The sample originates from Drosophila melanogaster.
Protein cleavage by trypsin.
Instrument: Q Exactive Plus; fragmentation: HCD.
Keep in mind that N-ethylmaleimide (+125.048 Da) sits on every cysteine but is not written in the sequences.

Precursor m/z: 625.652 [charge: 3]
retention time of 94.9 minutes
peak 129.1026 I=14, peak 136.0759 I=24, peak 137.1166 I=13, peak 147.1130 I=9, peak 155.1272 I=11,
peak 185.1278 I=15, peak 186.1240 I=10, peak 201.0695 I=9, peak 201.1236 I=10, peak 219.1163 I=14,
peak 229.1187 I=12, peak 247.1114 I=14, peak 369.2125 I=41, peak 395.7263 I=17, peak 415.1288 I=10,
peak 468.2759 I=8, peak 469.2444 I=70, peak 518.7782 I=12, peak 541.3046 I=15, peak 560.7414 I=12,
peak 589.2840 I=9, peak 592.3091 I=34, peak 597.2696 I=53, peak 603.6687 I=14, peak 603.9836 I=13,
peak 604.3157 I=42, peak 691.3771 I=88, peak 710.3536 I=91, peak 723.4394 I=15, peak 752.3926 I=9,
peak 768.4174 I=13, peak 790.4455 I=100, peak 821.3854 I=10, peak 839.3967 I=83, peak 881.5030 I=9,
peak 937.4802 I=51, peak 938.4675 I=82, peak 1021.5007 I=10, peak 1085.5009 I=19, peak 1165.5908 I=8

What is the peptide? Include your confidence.
NVR(+10.01)PDVVM(+15.99)VELCPSR(+10.01)
Confidence: secure

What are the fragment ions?
185.1278 [y1+], 186.1240 [a2+], 201.1236 [internal VE-CO], 219.1163 [internal VM(+15.99)-CO], 229.1187 [internal VE], 247.1114 [internal VM(+15.99)], 369.2125 [y3+], 395.7263 [b7++], 469.2444 [b8++], 518.7782 [b9++], 592.3091 [b5+], 597.2696 [y4+], 604.3157 [parent-CH4SO+++], 691.3771 [b6+], 710.3536 [y5+], 790.4455 [b7+], 821.3854 [y6-H2O+], 839.3967 [y6+], 937.4802 [b8+], 938.4675 [y7+], 1021.5007 [y8-CH4SO+], 1085.5009 [y8+], 1165.5908 [b10+]

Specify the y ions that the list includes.
y1, y3, y4, y5, y6, y7 and y8.

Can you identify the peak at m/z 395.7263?
The peak at m/z 395.7263 is the ion b7++, which here means the first 7 residues (NVRPDVV), charge 2+.

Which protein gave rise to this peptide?
RE12073p (Trabd, Q9VG01), residues 275 to 289.